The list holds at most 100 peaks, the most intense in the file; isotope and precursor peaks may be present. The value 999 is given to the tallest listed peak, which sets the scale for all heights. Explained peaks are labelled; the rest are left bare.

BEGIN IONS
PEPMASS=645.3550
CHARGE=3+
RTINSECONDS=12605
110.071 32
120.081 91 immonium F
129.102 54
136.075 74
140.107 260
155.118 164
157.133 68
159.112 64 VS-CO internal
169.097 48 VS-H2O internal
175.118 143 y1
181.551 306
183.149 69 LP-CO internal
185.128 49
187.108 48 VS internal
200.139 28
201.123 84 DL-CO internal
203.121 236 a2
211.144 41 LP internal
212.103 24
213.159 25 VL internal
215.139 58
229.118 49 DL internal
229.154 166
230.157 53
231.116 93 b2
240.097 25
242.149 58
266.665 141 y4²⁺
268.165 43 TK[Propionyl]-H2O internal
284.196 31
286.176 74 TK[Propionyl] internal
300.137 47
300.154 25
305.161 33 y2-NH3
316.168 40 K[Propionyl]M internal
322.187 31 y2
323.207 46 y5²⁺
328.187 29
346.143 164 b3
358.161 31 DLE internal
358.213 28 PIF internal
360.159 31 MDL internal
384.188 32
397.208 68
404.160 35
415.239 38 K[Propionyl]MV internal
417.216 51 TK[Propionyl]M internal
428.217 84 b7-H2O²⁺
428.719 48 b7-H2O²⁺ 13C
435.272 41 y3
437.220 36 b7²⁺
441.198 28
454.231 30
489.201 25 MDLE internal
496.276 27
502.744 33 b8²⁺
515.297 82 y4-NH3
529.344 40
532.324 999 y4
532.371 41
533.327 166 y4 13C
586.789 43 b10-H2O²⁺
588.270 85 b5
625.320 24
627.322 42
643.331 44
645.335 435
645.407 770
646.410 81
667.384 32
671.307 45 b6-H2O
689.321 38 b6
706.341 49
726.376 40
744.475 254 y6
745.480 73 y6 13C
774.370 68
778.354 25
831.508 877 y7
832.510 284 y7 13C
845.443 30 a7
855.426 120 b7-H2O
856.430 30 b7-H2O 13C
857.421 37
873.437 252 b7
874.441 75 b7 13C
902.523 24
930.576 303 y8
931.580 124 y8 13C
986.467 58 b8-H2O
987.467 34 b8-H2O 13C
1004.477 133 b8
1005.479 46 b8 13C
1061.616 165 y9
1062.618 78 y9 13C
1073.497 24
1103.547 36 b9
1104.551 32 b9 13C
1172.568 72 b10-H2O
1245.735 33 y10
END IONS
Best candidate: VMDLETK[Propionyl]MVSVLPIFR [0.90]
Modified residues: propionylation on K7
Monoisotopic mass: 1933.0417 Da
Share of listed intensity explained: 65%
Bonds covered: 13 of 15
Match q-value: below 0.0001
From protein: NHL repeat-containing protein 2 (NHLRC2, Q8NBF2)
Residues: 558-573
Neutral mass: 1933.043 Da
Residues whose order the peaks leave open: V1-M2, L4-E5

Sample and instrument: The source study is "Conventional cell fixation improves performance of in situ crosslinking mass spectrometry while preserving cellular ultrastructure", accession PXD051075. Organisms in this study: Escherichia coli and Homo sapiens. Conditions of this sample: strain: A549; material: cells; treatment: no fixation; dose: 1 mM labeling reagent; time: 30 min labeling; medium: Ham's F-12K with 10% FBS. The digesting enzyme was trypsin. MS instrument: Orbitrap Eclipse | fragmentation: HCD.